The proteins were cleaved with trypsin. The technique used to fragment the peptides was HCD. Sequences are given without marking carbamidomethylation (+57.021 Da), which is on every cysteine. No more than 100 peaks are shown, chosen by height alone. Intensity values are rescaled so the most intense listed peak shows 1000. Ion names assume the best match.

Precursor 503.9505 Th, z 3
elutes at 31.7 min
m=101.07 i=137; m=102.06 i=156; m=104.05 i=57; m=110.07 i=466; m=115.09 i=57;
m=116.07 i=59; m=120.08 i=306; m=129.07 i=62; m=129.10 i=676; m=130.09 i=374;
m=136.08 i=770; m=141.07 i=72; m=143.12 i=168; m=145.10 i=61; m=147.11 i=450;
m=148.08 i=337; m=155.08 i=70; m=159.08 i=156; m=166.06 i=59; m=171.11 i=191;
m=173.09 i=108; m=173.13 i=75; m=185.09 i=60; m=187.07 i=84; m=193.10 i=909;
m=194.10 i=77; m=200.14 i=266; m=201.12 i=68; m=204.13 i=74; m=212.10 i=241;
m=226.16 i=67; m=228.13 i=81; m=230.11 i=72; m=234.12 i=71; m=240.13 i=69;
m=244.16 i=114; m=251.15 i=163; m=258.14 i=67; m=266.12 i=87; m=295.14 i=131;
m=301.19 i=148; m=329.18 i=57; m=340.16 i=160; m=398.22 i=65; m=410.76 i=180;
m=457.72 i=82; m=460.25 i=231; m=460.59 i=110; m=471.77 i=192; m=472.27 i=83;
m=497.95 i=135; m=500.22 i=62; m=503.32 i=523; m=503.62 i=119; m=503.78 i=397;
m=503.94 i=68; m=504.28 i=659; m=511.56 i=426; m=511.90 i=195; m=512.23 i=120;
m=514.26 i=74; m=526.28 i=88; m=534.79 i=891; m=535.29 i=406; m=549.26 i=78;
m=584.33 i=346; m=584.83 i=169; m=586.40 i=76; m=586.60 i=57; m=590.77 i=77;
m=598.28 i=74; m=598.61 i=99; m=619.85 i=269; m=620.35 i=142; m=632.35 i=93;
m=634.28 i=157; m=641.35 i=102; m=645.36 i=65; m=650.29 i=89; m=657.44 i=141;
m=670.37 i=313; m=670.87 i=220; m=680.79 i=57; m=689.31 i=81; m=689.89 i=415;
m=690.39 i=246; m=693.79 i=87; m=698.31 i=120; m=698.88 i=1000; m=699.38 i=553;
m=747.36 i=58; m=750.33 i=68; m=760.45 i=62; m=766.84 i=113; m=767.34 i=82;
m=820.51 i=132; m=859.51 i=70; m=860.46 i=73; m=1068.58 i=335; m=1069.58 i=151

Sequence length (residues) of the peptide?
15 residues.

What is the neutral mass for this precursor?
Computed: 1508.830 Da. Method: (m/z − 1.00728) × 3.

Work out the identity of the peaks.
147.11	y1 +K
244.16	y2 +P
301.19	y3 +G
1068.58	y10
534.79	y10^2
584.33	y11^2 +V
619.85	y12^2 +A
670.37	y13^2 +T
698.88	y14^2 +G
171.11	b2 +IG
129.10	y1-18
130.09	y1-17
226.16	y2-18
526.28	y10-17^2
143.12	a2
497.95	p-18^3
212.10	internal GTA-18
230.11	internal GTA
329.18	internal GTAV
101.07	imm Q
535.29	y10^2 M+1
584.83	y11^2 M+1
620.35	y12^2 M+1
670.87	y13^2 M+1
699.38	y14^2 M+1
1069.58	y10 M+1

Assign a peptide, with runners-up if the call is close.
IGTAVPQRTSPTGPK
Certainty: 0.99
Next best: none